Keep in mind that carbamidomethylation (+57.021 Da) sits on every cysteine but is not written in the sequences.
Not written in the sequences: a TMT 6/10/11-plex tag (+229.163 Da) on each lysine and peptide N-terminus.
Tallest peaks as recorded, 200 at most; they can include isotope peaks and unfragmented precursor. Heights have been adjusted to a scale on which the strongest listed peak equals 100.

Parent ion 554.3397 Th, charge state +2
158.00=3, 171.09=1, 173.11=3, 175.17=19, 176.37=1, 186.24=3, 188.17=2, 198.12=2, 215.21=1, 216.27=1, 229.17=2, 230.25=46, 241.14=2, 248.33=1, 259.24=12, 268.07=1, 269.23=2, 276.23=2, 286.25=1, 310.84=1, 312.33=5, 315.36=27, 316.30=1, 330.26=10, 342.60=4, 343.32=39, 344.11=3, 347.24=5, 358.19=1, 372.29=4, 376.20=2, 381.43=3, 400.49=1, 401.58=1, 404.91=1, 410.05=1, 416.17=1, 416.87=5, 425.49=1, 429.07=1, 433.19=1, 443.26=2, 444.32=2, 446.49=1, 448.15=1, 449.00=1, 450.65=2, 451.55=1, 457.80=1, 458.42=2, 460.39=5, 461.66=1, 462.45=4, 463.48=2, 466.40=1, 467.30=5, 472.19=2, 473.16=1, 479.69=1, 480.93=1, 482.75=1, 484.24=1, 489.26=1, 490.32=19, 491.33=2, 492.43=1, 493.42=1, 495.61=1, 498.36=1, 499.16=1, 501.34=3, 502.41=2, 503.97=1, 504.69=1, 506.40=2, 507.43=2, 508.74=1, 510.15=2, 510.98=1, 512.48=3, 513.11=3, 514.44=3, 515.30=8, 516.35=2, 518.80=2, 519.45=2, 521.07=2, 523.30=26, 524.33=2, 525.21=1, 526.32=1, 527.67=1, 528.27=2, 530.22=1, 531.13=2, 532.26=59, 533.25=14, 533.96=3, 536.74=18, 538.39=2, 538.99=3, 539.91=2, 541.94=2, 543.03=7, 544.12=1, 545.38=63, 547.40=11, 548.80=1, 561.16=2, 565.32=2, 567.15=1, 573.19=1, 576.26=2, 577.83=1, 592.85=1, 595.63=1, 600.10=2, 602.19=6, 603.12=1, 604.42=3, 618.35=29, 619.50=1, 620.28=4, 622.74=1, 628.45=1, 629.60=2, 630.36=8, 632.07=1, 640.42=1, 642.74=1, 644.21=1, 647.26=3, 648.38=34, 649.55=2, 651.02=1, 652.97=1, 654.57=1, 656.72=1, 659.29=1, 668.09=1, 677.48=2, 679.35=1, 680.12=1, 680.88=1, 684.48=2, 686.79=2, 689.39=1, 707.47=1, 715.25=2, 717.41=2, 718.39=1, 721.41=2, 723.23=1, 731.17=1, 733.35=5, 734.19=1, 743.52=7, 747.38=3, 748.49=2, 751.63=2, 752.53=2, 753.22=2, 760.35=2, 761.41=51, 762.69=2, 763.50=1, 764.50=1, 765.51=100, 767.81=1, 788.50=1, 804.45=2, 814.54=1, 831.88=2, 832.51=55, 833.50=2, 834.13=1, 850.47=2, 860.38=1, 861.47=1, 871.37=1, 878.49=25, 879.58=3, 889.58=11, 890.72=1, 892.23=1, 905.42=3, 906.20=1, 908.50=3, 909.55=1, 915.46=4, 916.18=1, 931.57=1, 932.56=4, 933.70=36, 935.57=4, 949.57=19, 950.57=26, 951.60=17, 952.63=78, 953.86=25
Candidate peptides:
#1 LFGTLATR (almost certain)
Modified residues: only the fixed ones; Calculated mass: 1106.6651 Da; Precursor error: -0.2 ppm; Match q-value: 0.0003; From protein: Actin-binding protein F (PAPYR_115, A0ABQ8UXR4); Residues: 2067-2074; Observed mass: 1106.665 Da; Order not shown by the fragments: none
Peak annotations:
765.51 y7
545.38 p-H2O^2
832.51 b6
761.41 b5
343.32 b1
933.70 b7
648.38 b4
618.35 y6
315.36 a1
175.17 y1
490.32 b2
259.24 y2-NH3
547.40 b3
330.26 y3-NH3
630.36 b4-H2O
743.52 b5-H2O
460.39 y4
347.24 y3
462.45 a2
276.23 y2
833.50 b6 isotope
443.26 y4-NH3
491.33 b2 isotope
649.55 b4 isotope
619.50 y6 isotope

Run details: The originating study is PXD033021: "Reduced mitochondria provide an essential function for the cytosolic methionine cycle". Source organism: Paratrimastix pyriformis. Conditions of this sample: material: cells; tmt channels: differential centrifugation subcellular fractions (LOPIT). The protein sample was treated with trypsin for digestion. Spectra were recorded on Orbitrap Fusion using CID fragmentation. Fragment tolerance: 0.5 m/z.